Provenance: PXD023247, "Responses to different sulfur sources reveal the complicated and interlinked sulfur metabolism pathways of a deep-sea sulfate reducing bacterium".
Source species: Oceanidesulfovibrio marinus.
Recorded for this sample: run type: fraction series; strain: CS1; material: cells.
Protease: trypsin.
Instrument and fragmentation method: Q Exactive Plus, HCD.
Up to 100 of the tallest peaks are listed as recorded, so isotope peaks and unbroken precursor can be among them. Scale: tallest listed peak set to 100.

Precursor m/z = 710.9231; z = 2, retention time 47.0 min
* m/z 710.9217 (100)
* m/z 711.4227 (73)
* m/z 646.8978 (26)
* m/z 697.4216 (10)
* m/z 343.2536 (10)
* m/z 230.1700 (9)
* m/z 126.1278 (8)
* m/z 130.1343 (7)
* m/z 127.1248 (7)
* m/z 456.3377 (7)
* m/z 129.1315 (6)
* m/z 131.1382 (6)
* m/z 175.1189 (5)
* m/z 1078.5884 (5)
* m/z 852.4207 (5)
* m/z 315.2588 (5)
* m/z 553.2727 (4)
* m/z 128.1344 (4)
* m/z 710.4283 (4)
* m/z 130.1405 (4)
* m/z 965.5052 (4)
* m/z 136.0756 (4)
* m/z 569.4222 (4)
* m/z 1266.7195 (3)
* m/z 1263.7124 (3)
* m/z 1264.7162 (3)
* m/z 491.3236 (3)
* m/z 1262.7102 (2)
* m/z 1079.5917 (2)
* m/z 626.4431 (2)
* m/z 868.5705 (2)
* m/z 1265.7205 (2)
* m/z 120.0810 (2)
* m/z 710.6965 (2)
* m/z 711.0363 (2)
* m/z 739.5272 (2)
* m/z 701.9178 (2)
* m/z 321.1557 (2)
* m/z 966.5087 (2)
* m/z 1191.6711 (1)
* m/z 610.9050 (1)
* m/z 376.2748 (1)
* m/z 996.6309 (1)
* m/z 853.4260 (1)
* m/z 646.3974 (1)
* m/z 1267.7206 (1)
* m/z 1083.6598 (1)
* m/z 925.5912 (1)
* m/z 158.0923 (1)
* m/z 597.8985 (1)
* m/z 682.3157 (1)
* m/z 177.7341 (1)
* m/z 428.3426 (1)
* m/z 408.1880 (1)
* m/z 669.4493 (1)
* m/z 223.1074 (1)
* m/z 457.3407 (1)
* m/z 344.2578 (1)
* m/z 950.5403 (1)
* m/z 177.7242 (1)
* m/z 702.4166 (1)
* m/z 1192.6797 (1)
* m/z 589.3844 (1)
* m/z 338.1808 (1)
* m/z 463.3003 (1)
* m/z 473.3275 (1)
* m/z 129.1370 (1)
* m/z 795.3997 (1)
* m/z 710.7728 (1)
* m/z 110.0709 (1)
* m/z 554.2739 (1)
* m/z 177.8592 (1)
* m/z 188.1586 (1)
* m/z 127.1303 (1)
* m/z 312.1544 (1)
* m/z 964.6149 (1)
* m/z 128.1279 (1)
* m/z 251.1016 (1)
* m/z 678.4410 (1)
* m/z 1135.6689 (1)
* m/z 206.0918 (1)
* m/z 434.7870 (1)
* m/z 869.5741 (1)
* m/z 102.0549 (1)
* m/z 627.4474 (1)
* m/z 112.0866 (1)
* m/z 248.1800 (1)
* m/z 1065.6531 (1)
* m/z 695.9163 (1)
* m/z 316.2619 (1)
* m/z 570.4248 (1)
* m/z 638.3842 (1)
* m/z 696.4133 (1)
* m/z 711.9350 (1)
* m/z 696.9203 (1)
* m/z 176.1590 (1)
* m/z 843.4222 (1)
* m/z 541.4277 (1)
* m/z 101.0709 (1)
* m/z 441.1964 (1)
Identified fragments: 710.9217 -> prec++; 711.4227 -> prec++ isotope; 343.2536 -> b1; 230.1700 -> intact tag; 126.1278 -> reporter; 130.1343 -> reporter; 127.1248 -> reporter; 456.3377 -> b2; 129.1315 -> reporter; 131.1382 -> reporter; 175.1189 -> y1; 1078.5884 -> y10; 852.4207 -> y8; 315.2588 -> a1; 553.2727 -> y5; 128.1344 -> reporter; 130.1405 -> reporter; 965.5052 -> y9; 136.0756 -> Imm-Y; 569.4222 -> b3; 1079.5917 -> y10 isotope; 626.4431 -> b4; 868.5705 -> b6; 739.5272 -> b5; 701.9178 -> prec-H2O++; 321.1557 -> y2-NH3; 966.5087 -> y9 isotope; 996.6309 -> b8; 853.4260 -> y8 isotope; 1083.6598 -> b9; 925.5912 -> b7; 158.0923 -> y1-NH3; 682.3157 -> y6; 428.3426 -> a2; 408.1880 -> y3-NH3; 223.1074 -> SY-CO internal; 457.3407 -> b2 isotope; 344.2578 -> b1 isotope; 702.4166 -> prec-H2O++ isotope; 338.1808 -> y2; 129.1370 -> reporter; 795.3997 -> y7; 554.2739 -> y5 isotope; 127.1303 -> reporter; 128.1279 -> reporter; 251.1016 -> SY internal; 869.5741 -> b6 isotope; 102.0549 -> Imm-E; 627.4474 -> b4 isotope; 112.0866 -> Imm-R-NH3; 1065.6531 -> b9-H2O; 316.2619 -> a1 isotope; 570.4248 -> b3 isotope; 541.4277 -> a3
Candidates: {"[TMT6plex]-LLLGIEGASYR": "99%"}
Modifications: a TMT 6/10/11-plex tag on the N-terminus
Backbone bonds with an ion: 10 of 10
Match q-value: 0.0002
From protein: Methylated-DNA--protein-cysteine methyltransferase (DQK91_04580, A0A6P1ZLX9)
Measured neutral mass: 1419.832 Da
Order not shown by the fragments: none